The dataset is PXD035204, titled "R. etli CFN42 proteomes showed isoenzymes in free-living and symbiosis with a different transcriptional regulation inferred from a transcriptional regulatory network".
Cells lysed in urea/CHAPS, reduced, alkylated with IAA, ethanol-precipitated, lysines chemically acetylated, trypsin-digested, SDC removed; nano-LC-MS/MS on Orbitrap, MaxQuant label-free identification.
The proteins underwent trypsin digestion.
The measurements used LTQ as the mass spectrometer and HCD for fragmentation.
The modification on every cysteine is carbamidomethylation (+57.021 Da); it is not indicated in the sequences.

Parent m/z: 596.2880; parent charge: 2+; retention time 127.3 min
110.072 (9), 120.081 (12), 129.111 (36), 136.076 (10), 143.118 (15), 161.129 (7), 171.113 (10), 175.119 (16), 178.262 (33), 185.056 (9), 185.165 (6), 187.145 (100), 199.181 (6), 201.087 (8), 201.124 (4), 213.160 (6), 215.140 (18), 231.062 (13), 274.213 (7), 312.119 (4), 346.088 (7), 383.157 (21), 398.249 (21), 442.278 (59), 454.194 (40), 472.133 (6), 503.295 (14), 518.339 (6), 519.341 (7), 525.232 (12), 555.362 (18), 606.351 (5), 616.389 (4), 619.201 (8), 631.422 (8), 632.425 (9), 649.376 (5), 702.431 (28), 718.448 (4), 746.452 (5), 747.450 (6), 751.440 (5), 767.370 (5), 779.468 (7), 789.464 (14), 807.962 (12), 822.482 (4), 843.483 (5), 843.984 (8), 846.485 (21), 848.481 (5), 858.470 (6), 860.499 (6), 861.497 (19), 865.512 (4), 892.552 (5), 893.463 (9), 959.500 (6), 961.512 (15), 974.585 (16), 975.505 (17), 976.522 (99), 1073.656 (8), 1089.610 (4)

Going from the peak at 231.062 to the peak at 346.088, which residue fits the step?
The interval measures 115.026 and matches aspartate (D), residue mass 115.027.

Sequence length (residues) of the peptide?
A total of 11 residues.

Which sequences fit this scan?
N(deam)DDGSFIPAVR
Confidence: 98%

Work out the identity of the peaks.
imm(F) at 120.081, y1 at 175.119, b2 at 231.062, b3 at 346.088, y4 at 442.278, b5-H2O at 472.133, y5 at 555.362, b6-H2O at 619.201, y6 at 702.431, y7 at 789.464, y8 at 846.485, y9 at 961.512

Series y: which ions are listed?
y1, y4, y5, y6, y7, y8 and y9.

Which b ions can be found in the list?
b2 and b3.